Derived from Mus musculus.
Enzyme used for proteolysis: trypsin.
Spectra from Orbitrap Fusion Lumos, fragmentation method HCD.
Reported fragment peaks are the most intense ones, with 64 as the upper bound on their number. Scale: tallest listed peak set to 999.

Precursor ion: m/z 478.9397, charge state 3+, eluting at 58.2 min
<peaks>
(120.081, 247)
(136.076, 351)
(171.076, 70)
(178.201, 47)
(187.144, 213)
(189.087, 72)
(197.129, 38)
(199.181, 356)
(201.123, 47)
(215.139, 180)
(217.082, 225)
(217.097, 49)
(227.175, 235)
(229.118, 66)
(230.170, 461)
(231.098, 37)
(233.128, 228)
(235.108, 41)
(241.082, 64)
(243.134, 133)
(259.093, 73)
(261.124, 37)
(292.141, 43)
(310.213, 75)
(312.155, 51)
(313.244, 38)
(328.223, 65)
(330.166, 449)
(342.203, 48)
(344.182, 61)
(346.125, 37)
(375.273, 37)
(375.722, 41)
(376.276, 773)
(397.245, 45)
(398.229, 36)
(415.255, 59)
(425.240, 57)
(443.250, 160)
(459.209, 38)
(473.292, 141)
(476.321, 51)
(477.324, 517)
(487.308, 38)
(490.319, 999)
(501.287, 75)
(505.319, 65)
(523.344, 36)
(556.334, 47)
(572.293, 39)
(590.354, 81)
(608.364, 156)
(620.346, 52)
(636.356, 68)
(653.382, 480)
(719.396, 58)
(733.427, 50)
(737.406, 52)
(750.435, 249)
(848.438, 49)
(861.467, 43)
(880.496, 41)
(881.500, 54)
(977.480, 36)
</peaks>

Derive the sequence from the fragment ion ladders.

The neutral mass is 1433.797 Da for the 3+ precursor at m/z 478.9397.

y ions in order from the C-terminus, measured from water plus a proton (19.018):
y1 376.276: +357.258 = K(+229.16)
y2 490.319: +114.043 = N
y3 653.382: +163.063 = Y
y4 750.435: +97.053 = P
How far from the last y ion to MH+? 684.37 = an unread stretch

From a start of one proton (1.007), the b ions read from the N-terminal end:
b2 217.082: +216.075 = a gap that could be D + T, or E + S
b3 330.166: +113.084 = L/I
b4 443.250: +113.084 = L/I
b5 556.334: +113.084 = L/I

Across the two ladders, b 556.334 to the complement of y 750.435: 129.04 = E

Combined: [216.075]LLLEPYNK[TMT6plex]. These steps give only the mass of each gap. Read L as L or I.

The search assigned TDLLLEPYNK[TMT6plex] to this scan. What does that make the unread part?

TD weighs 216.075, for the gap of 216.075.
Calculated mass 1433.797 Da; observed 1433.797 Da.

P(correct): 99%
Fragment matches:
| m/z | ion |
|---|---|
| 376.276 | y1 |
| 490.319 | y2 |
| 653.382 | y3 |
| 750.435 | y4 |
| 375.722 | y4 2+ |
| 217.082 | b2 |
| 330.166 | b3 |
| 443.250 | b4 |
| 556.334 | b5 |
| 473.292 | y2-NH3 |
| 636.356 | y3-NH3 |
| 861.467 | y5-H2O |
| 312.155 | b3-H2O |
| 425.240 | b4-H2O |
| 189.087 | a2 |
| 415.255 | a4 |
| 199.181 | LL-CO internal |
| 201.123 | DL-CO internal |
| 215.139 | LE-CO internal |
| 227.175 | LL internal |
| 229.118 | DL internal |
| 233.128 | PY-CO internal |
| 243.134 | LE internal |
| 261.124 | PY internal |
| 342.203 | DLL internal |
| 136.076 | immonium Y |
| 230.170 | whole tag |